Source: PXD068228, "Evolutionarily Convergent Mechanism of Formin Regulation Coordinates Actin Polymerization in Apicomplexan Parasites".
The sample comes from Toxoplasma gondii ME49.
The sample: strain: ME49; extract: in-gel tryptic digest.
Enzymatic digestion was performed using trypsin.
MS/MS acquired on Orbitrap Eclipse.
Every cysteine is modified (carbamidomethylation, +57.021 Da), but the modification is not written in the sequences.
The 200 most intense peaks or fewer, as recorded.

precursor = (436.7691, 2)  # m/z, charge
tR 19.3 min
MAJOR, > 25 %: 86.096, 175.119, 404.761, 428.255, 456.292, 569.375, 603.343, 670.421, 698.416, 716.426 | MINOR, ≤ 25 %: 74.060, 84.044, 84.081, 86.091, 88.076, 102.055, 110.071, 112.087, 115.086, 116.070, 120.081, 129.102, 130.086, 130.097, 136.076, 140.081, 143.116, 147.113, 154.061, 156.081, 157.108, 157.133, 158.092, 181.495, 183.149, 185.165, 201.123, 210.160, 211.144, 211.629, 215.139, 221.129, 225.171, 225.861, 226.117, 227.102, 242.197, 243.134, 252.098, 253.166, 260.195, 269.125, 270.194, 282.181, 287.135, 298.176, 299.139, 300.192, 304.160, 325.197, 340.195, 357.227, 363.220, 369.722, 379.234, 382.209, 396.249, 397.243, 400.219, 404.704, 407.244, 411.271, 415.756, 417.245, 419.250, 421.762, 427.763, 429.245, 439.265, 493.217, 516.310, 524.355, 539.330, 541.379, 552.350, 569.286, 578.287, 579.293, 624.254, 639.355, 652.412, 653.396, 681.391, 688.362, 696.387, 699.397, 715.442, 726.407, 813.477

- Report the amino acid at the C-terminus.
  Arginine, written R.

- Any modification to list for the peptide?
  No, none.

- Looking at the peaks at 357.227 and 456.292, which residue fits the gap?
  Spacing 99.065 -> valine (V), residue mass 99.068.

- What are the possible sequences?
  * RLSVLER - 99%

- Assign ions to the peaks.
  [(428.255, "parent-17^2"), (175.119, "y1"), (716.426, "y6"), (698.416, "b6"), (603.343, "y5"), (670.421, "a6"), (569.375, "b5"), (86.096, "imm(L/I)"), (456.292, "b4"), (112.087, "imm(R-17)"), (541.379, "a5"), (158.092, "y1-17"), (427.763, "parent-18^2"), (157.108, "y1-18"), (102.055, "imm(E)"), (681.391, "b6-17"), (552.350, "b5-17"), (287.135, "y2-17"), (439.265, "b4-17"), (400.219, "y3-17"), (84.044, "imm(E-18)"), (516.310, "y4"), (243.134, "int(LE)"), (699.397, "y6-17"), (253.166, "b2-17"), (417.245, "y3"), (357.227, "b3"), (242.197, "a2"), (304.160, "y2"), (215.139, "int(LE-28)"), (340.195, "b3-17"), (300.192, "int(LSV)"), (270.194, "b2"), (201.123, "int(LS)"), (282.181, "int(LSV-18)")]